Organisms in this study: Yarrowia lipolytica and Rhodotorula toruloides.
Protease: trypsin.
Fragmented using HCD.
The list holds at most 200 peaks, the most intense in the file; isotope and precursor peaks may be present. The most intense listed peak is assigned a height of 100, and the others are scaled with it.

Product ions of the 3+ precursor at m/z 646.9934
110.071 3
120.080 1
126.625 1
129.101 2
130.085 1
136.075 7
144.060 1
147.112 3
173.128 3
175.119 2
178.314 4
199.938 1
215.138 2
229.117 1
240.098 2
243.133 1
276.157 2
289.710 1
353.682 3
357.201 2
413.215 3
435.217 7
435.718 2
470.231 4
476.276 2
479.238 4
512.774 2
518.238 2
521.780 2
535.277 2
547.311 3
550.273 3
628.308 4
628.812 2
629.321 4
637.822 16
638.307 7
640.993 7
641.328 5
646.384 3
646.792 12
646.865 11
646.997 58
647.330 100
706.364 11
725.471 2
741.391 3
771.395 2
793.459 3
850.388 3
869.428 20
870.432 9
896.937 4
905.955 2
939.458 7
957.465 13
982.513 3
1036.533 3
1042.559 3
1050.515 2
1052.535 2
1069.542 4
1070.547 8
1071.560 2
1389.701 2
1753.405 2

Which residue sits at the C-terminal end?
Residue: lysine (K).

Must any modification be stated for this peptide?
No modification to report.

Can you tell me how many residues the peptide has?
Number of residues: 16.

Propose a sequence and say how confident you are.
{"LDRNELESIYGVHHEK": "99%"}

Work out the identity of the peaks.
110.07 imm. H | 129.10 y1-H2O | 130.09 y1-NH3 | 136.08 imm. Y | 147.11 y1 | 215.14 internal-EL-CO | 229.12 b2 | 243.13 internal-EL | 276.16 y2 | 353.68 y6++ | 413.22 y3 | 435.22 y7++ | 435.72 y7++ 13C | 470.23 b8-H2O++ | 479.24 b8++ | 535.28 y9++ | 550.27 y4 | 628.31 b5 | 640.99 precursor-H2O+++ | 641.33 precursor-H2O+++ 13C | 647.00 precursor+++ | 647.33 precursor+++ 13C | 706.36 y6 | 741.39 b6 | 869.43 y7 | 870.43 y7 13C | 896.94 b15++ | 939.46 b8-H2O | 957.47 b8 | 982.51 y8 | 1042.56 a9 | 1052.54 b9-H2O | 1069.54 y9 | 1070.55 b9 | 1389.70 b12